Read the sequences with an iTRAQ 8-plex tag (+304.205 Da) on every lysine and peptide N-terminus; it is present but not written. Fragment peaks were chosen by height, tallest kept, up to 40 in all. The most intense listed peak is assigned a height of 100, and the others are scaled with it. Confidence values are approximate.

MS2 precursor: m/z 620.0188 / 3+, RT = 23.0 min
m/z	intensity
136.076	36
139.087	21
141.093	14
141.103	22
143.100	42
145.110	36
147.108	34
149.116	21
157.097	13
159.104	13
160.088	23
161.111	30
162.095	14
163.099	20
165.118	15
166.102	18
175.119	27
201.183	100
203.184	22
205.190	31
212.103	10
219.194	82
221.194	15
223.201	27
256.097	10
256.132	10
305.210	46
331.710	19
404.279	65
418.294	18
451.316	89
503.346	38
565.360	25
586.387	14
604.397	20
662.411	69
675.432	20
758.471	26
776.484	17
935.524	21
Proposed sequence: VVTATFGTDPNK
P(correct): 0.99
Close rivals: none
Molecular formula: C69[13C]14H136N20[15N]2O25
Monoisotopic mass: 1857.0457 Da
Cleavages seen: 8 of 11
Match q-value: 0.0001
Residues the ladder does not order: F6-D9
Explained peaks: 451.316 is y1, 565.360 is y2, 662.411 is y3, 331.710 is y3^2, 404.279 is b1, 503.346 is b2, 604.397 is b3, 675.432 is b4, 776.484 is b5, 586.387 is b3-H2O, 758.471 is b5-H2O, 305.210 is intact tag

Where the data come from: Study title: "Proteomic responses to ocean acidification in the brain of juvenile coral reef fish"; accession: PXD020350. The sample was sourced from Acanthochromis polyacanthus. Sample details: material: whole brain; time: juvenile, 5 weeks old; extract: protein, tryptic peptides, SCX fractionated; mixed channels: control and elevated CO2 (short-term, long-term, inter-generational) for sensitive and tolerant parental phenotypes. Digest: trypsin. Which instrument? Q Exactive HF.